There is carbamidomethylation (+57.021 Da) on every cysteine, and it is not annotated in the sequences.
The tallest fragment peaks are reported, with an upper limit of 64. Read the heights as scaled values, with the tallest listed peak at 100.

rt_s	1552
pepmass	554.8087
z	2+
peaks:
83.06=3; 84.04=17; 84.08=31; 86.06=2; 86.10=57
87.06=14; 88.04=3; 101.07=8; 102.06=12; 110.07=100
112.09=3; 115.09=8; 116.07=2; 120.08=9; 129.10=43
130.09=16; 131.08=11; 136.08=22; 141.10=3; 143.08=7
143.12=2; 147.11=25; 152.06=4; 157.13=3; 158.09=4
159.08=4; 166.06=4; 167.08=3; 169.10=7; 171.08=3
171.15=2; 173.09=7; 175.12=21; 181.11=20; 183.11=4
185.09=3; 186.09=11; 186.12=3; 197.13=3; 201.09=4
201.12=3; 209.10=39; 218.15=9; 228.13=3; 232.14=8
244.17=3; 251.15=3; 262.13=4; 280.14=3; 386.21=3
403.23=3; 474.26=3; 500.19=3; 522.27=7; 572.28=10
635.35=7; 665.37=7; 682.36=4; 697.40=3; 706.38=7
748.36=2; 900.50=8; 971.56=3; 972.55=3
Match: HAAELIANAAK (prob. 99%)
Modifications: none | Formula: C48H81N15O15 | Theoretical neutral mass: 1107.6037 Da | Mass error: -0.7 ppm | Matched intensity: 72% | Backbone bonds with an ion: 8 of 10
Peak annotations: {"84.04": "imm(E-H2O)", "84.08": "imm(K-NH3)", "86.10": "imm(L/I)", "87.06": "imm(N)", "102.06": "imm(E)", "110.07": "imm(H)", "115.09": "int AA-CO", "129.10": "y1-H2O+", "130.09": "y1-NH3+", "143.08": "int AA", "147.11": "y1+", "158.09": "int AN-CO", "173.09": "int AE-CO", "181.11": "a2+", "186.09": "int AN", "201.09": "int AE", "201.12": "y2-NH3+", "209.10": "b2+", "218.15": "y2+", "262.13": "b3-H2O+", "280.14": "b3+", "403.23": "y4+", "474.26": "y5+", "522.27": "b5+", "635.35": "b6+", "706.38": "b7+", "900.50": "y9+", "971.56": "y10+"}

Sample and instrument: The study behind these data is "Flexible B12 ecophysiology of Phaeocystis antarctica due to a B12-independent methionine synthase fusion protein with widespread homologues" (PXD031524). The biological source of the sample is Phaeocystis antarctica. The enzyme used for digestion was trypsin. Measured on Q Exactive.